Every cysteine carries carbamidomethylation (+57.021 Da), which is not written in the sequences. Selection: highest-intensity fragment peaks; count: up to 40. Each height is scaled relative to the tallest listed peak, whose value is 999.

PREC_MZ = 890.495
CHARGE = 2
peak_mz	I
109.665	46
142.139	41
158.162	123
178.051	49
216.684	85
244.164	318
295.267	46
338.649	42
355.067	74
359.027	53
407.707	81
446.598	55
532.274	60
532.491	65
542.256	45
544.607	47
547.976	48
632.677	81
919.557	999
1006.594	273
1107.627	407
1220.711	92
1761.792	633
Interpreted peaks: y2 = 244.164, b7-18 = 542.256, y9 = 919.557, y10 = 1006.594, y11 = 1107.627, y12 = 1220.711
Hits:
1) ALSSGGSITSPPLSPALPK, probability 0.90
Mods: none; Formula: C79H134N20O26; Bond coverage: 5 of 18; Protein match: GRB10-interacting GYF protein 2 (GIGYF2, Q6Y7W6); Precursor neutral mass: 1778.975 Da; Order not shown by the fragments: A1-S7, P11-L17, P18-K19

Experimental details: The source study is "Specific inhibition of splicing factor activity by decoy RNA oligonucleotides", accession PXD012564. The sample material stems from Homo sapiens. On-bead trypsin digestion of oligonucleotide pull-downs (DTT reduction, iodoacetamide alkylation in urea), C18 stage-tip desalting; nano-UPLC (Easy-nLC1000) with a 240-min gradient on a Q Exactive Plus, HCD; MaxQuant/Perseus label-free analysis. Sample details: strain: HEK293; material: nuclear extract; extract: biotinylated RNA oligonucleotide pull-down. Proteins were subjected to digestion with trypsin. The peak lists were processed by MaxQuant, which moves fragments of known charge to their 1+ m/z.